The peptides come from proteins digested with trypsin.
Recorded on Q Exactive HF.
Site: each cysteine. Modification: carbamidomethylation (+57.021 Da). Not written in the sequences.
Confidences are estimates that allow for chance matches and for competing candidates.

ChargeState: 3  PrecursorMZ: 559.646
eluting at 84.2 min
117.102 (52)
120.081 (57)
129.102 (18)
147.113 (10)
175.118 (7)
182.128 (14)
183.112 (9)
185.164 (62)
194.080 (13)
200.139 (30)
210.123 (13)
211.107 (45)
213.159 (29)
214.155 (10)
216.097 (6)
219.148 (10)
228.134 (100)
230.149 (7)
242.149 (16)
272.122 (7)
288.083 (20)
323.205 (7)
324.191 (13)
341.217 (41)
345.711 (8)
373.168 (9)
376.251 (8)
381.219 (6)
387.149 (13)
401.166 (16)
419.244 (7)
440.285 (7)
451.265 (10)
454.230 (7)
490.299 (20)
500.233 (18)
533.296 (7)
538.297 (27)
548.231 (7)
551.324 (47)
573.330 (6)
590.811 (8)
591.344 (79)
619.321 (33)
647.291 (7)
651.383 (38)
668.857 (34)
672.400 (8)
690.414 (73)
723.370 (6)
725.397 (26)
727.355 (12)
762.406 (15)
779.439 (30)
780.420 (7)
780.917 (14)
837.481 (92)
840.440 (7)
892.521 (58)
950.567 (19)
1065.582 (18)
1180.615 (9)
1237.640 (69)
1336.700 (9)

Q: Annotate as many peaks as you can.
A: {"147.113": "y1 +K", "376.251": "y3 +TK", "490.299": "y4 +N", "591.344": "y5 +T", "690.414": "y6 +V", "345.711": "y6^2+", "837.481": "y7 +F", "419.244": "y7^2+", "950.567": "y8 +L", "1065.582": "y9 +D", "533.296": "y9^2+", "1180.615": "y10 +D", "590.811": "y10^2+", "1237.640": "y11 +G", "619.321": "y11^2+", "1336.700": "y12 +V", "668.857": "y12^2+", "725.397": "y13^2+ +L", "228.134": "b2 +VQ", "341.217": "b3 +L", "440.285": "b4 +V", "727.355": "b7 +GDD", "840.440": "b8 +L", "129.102": "y1-18", "573.330": "y5-18", "672.400": "y6-18", "780.420": "y14-18^2+", "780.917": "y14-17^2+", "210.123": "b2-18", "211.107": "b2-17", "323.205": "b3-18", "324.191": "b3-17", "200.139": "a2", "185.164": "int LV-28", "213.159": "int LV", "214.155": "int QL-28", "216.097": "int TN", "230.149": "int TK", "242.149": "int QL", "272.122": "int VGD", "288.083": "int GDD", "387.149": "int VGDD", "401.166": "int GDDL", "120.081": "Imm-F"}

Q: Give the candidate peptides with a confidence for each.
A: VQLVGDDLFVTNTKK
Estimated probability: 0.99